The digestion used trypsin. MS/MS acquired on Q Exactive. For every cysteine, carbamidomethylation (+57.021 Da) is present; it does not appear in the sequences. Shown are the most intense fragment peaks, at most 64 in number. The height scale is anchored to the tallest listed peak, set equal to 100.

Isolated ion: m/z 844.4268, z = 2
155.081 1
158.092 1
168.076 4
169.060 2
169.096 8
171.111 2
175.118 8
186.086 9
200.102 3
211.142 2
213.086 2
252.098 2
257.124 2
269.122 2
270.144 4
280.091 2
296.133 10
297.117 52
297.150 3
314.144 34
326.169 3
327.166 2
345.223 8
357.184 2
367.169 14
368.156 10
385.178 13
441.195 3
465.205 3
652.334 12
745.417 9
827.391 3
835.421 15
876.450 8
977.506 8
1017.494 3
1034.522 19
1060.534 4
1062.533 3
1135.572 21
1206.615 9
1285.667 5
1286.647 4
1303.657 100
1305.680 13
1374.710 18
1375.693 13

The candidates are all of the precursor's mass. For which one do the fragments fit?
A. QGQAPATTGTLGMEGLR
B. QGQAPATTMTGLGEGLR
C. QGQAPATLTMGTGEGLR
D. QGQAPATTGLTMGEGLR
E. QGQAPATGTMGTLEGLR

Option E, QGQAPATGTMGTLEGLR. b and y ions that find a matching peak: 12 for A, 11 for B, 11 for C, 12 for D and 14 for E.

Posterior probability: 0.99
What each peak is: {"175.12": "y1", "345.22": "y3", "745.42": "y7", "876.45": "y8", "977.51": "y9", "1034.52": "y10", "1135.57": "y11", "1206.62": "y12", "1303.66": "y13", "652.33": "y13²⁺", "1374.71": "y14", "186.09": "b2", "314.14": "b3", "385.18": "b4", "1017.49": "y10-NH3", "1286.65": "y13-NH3", "168.08": "b2-H2O", "169.06": "b2-NH3", "296.13": "b3-H2O", "297.12": "b3-NH3", "367.17": "b4-H2O", "368.16": "b4-NH3", "465.21": "b5-NH3", "158.09": "a2", "357.18": "a4", "835.42": "prec-H2O²⁺", "169.10": "internal AP", "171.11": "internal GL", "200.10": "internal QA", "257.12": "internal GQA", "270.14": "internal PAT", "327.17": "internal PATG"}